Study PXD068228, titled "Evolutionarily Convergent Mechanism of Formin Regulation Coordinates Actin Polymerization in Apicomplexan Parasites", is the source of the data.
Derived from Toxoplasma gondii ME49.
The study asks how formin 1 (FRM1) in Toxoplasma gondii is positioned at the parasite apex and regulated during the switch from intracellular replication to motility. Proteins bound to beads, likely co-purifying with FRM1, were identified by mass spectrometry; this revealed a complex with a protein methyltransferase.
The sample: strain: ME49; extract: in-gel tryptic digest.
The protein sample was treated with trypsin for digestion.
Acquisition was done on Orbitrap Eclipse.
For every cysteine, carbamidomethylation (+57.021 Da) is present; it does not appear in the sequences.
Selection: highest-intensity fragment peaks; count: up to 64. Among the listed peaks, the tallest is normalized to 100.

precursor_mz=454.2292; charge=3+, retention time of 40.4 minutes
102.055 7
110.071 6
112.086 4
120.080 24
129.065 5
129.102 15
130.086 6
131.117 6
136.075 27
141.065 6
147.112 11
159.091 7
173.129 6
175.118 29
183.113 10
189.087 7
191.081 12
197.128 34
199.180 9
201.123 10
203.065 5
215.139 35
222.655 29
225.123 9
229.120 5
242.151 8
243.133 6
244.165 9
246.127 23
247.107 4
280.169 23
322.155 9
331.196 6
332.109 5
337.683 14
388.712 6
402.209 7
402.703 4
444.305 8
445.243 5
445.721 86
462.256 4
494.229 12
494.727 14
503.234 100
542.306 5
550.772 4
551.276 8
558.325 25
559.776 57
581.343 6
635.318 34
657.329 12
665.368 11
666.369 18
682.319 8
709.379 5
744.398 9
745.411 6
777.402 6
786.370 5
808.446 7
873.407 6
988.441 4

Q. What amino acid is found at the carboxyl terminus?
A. It is arginine (R).

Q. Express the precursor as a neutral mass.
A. 1359.666 Da, where the mass equals 3 times (m/z − 1.00728).

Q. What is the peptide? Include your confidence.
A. ELLDSEDDLRR
Reliability: 0.99

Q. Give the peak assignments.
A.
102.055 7 a1
110.071 6 ?
112.086 4 imm R-NH3
120.080 24 ?
129.065 5 ?
129.102 15 ?
130.086 6 ?
131.117 6 ?
136.075 27 ?
141.065 6 ?
147.112 11 ?
159.091 7 ?
173.129 6 ?
175.118 29 y1
183.113 10 ?
189.087 7 ?
191.081 12 ?
197.128 34 ?
199.180 9 ?
201.123 10 LD-CO internal
203.065 5 DS internal
215.139 35 a2
222.655 29 y3^2+
225.123 9 b2-H2O
229.120 5 LD internal
242.151 8 ?
243.133 6 b2
244.165 9 ?
246.127 23 ?
247.107 4 ?
280.169 23 y4^2+
322.155 9 ?
331.196 6 ?
332.109 5 DSE internal
337.683 14 y5^2+
388.712 6 ?
402.209 7 y6^2+
402.703 4 ?
444.305 8 y3
445.243 5 ?
445.721 86 y7^2+
462.256 4 ?
494.229 12 y8-H2O^2+
494.727 14 y8-NH3^2+
503.234 100 y8^2+
542.306 5 y4-NH3
550.772 4 y9-H2O^2+
551.276 8 ?
558.325 25 ?
559.776 57 y9^2+
581.343 6 ?
635.318 34 ?
657.329 12 y5-NH3
665.368 11 ?
666.369 18 ?
682.319 8 ?
709.379 5 ?
744.398 9 ?
745.411 6 ?
777.402 6 ?
786.370 5 y6-NH3
808.446 7 ?
873.407 6 y7-NH3
988.441 4 y8-NH3

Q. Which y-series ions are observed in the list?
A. y1, y3, y4, y5, y6, y7, y8 and y9.